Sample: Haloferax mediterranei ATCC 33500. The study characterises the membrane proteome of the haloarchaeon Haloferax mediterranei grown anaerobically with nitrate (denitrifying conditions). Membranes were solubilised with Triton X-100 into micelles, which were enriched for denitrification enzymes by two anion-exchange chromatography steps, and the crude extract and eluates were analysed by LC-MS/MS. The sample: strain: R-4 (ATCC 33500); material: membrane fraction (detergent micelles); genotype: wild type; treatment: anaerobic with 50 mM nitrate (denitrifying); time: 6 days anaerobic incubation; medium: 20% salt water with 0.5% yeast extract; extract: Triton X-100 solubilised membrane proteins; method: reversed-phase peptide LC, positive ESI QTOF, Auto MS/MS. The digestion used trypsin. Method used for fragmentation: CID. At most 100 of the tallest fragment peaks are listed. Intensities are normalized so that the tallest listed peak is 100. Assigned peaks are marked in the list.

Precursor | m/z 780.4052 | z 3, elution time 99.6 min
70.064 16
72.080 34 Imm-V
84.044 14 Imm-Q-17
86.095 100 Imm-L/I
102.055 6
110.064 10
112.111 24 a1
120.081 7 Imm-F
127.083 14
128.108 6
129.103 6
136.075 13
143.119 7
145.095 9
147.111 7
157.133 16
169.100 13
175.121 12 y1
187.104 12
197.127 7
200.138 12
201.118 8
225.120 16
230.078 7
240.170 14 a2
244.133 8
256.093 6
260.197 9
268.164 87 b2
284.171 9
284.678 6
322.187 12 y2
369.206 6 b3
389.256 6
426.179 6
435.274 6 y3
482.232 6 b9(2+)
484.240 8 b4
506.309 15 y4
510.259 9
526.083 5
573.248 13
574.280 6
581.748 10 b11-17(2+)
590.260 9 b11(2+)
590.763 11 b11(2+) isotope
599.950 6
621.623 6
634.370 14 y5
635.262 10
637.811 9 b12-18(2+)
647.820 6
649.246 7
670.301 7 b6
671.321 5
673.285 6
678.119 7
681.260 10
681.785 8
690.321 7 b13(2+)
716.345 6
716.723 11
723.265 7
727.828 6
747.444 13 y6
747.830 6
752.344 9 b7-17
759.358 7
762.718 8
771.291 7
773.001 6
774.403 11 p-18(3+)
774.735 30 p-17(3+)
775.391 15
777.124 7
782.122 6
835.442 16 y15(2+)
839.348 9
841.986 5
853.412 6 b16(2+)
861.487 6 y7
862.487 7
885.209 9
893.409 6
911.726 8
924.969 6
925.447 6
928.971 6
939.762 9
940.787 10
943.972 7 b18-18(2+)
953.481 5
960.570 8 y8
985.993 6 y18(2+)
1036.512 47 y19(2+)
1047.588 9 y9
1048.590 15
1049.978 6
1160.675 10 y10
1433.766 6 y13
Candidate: [Delta:H(2)C(2)]-IQTDADVHGDTISVNLQALFR
Estimated probability: 85%
Modifications: an acetaldehyde adduct on the N-terminus; Monoisotopic mass: 2338.1917 Da; Precursor error: +0.9 ppm; Intensity explained: 53%; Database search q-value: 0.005; Protein's organism: Haloferax mediterranei; Observed mass: 2338.194 Da; Order not fixed by the main ion series: I1-Q2, A5-D6, V7-H8, D10-T11